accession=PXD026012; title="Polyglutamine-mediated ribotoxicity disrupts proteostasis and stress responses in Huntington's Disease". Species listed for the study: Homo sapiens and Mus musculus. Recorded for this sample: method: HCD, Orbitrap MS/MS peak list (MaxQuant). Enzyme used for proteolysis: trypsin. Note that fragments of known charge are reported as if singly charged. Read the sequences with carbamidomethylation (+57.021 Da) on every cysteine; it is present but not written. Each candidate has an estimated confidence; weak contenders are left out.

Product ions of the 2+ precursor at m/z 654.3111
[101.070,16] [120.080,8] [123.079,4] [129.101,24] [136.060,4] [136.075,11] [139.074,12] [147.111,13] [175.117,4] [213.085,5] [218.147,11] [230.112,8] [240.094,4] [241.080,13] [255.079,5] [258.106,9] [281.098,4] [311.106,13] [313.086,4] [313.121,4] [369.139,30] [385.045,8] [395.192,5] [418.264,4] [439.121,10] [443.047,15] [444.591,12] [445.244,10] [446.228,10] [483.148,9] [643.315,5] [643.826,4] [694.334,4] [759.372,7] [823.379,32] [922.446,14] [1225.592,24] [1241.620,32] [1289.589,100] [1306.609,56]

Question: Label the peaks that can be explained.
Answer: 101.070 a1+, 129.101 y1-H2O+, 147.111 y1+, 218.147 y2+, 230.112 a2+, 240.094 b2-H2O+, 241.080 b2-NH3+, 258.106 b2+, 369.139 b3-NH3+, 418.264 y4+, 694.334 y6+, 823.379 y7+, 922.446 y8+

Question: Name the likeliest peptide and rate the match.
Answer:
1) QEQVEM[Oxidation]ESLAK: secure, 99%

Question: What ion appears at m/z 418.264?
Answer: m/z 418.264 = y4+; the last 4 residues (SLAK), charge 1+.

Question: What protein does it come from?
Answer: MICOS complex subunit Mic60 (Immt, Q8CAQ8, Mus musculus), residues 211 to 221.

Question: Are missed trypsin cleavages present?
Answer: There are none.

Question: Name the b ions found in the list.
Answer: b2.